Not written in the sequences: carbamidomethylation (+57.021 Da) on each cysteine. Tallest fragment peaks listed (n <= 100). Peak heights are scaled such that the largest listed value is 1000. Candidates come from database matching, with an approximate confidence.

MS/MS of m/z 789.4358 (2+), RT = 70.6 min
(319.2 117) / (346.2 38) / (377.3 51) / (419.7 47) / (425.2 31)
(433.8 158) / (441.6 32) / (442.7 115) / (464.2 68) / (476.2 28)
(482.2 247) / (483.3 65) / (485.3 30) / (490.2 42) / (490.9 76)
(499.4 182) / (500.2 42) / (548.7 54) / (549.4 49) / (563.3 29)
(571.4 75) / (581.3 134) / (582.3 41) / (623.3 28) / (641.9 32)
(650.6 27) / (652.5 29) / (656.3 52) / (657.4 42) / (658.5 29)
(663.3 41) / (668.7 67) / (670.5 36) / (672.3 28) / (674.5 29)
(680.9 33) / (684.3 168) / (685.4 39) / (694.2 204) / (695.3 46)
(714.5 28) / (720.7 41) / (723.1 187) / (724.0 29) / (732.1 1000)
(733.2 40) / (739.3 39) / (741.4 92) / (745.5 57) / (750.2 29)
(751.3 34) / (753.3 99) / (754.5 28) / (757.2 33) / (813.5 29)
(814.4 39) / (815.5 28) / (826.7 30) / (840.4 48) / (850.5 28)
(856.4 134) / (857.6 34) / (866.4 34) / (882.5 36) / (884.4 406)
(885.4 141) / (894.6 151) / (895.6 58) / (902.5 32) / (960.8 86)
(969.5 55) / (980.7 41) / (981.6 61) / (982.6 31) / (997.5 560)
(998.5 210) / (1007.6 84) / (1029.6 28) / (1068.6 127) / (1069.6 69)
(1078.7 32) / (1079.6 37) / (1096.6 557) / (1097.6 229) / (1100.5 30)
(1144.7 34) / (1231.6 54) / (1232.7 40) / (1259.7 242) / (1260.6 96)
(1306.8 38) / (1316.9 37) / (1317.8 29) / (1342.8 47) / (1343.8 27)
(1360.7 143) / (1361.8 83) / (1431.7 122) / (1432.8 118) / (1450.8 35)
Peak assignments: y3 = 319.2; y5 = 581.3; y8 = 894.6; y9 = 1007.6; y12 = 1306.8; y13++ = 732.1; b4 = 500.2; b6 = 684.3; b8 = 884.4; b8++ = 442.7; b9 = 997.5; b9++ = 499.4; b10 = 1096.6; b11 = 1259.7; b12 = 1360.7; b13 = 1431.7; y4-H2O = 464.2; y5-H2O = 563.3; y13-H2O++ = 723.1; b8-H2O = 866.4; b10-NH3 = 1079.6; b12-H2O = 1342.8; a6 = 656.3; a9 = 969.5; a10 = 1068.6; a11 = 1231.6; y4 or b4-H2O = 482.2; y5 13C = 582.3; b6 13C = 685.4; b8 13C = 885.4; y8 13C = 895.6; b9 13C = 998.5; b10 13C = 1097.6; b11 13C = 1260.6; b12 13C = 1361.8; b13 13C = 1432.8
Likeliest peptide: DRNNAITVLVYTAK
Chance of being right: 0.99
Next best: none in contention
Modified residues: none | Theoretical neutral mass: 1576.8573 Da | Explained intensity: 67% | Cleavages seen: 11 of 13 | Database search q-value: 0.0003 | Observed mass: 1576.857 Da

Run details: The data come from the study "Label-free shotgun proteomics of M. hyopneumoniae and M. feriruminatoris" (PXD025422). Organisms in this study: Mesomycoplasma hyopneumoniae 232 and Mycoplasma feriruminatoris. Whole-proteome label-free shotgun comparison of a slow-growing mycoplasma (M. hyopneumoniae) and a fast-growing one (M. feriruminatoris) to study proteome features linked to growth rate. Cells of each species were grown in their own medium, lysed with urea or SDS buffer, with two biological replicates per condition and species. Recorded for this sample: strain: 232; material: cells; medium: Hayflick medium without glucose with 0.5% sodium pyruvate; time: 48 h growth. Digestion enzyme: trypsin. Measured on LTQ Orbitrap Velos (CID). MS2 resolution: low (0.5 m/z tolerance).